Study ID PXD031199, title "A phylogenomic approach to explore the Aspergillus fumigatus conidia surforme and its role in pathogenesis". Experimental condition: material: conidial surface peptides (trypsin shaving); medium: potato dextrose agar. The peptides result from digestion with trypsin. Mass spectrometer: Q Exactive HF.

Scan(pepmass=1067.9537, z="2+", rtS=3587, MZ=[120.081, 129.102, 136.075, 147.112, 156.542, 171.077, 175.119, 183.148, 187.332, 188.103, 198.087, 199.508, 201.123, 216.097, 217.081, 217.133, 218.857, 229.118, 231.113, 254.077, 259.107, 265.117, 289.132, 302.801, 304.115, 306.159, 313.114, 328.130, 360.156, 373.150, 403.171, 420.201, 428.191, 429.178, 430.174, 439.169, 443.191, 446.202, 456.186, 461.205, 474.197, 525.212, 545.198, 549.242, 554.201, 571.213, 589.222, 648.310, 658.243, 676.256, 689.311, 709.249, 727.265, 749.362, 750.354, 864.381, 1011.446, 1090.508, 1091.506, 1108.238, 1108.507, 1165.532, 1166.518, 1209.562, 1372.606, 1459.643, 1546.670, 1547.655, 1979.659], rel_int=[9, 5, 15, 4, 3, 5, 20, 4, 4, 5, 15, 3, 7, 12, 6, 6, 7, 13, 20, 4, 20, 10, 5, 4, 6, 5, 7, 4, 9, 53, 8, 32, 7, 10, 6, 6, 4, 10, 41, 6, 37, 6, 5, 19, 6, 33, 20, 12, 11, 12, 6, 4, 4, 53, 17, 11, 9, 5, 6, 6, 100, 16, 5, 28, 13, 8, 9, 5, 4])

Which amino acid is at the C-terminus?
R, that is, arginine.

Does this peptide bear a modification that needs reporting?
The answer is yes: cyclisation to pyroglutamate on the N-terminus.

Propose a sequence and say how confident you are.
1) (pyro)-QFNTDSSYTPFDTVENMR, near certain, 99%

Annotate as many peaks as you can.
1108.51 is y9+ | 749.36 is y6+ | 373.15 is b3+ | 456.19 is b4-H2O+ | 474.20 is b4+ | 571.21 is b5-H2O+ | 420.20 is y3+ | 1209.56 is y10+ | 175.12 is y1+ | 231.11 is a2+ | 589.22 is b5+ | 259.11 is b2+ | 549.24 is y4+ | 198.09 is internal-NT-H2O | 136.08 is immonium Y | 229.12 is internal-VE | 1372.61 is y11+ | 648.31 is y5+ | 216.10 is internal-NT | 676.26 is b6+ | 658.24 is b6-H2O+ | 864.38 is y7+ | 265.12 is internal-YT | 446.20 is a4+ | 120.08 is immonium F | 360.16 is internal-PFD | 1546.67 is y13+ | 1011.45 is y8+ | 403.17 is y3-NH3+ | 1459.64 is y12+ | 201.12 is internal-TV | 1091.51 is y9-H2O+ M+1 | 461.21 is internal-TPFD | 217.08 is internal-TD | 304.12 is internal-TDS | 689.31 is internal-PFDTVE | 1090.51 is y9-H2O+ | 306.16 is y2+ | 188.10 is internal-NT-CO | 289.13 is y2-NH3+

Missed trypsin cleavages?
None.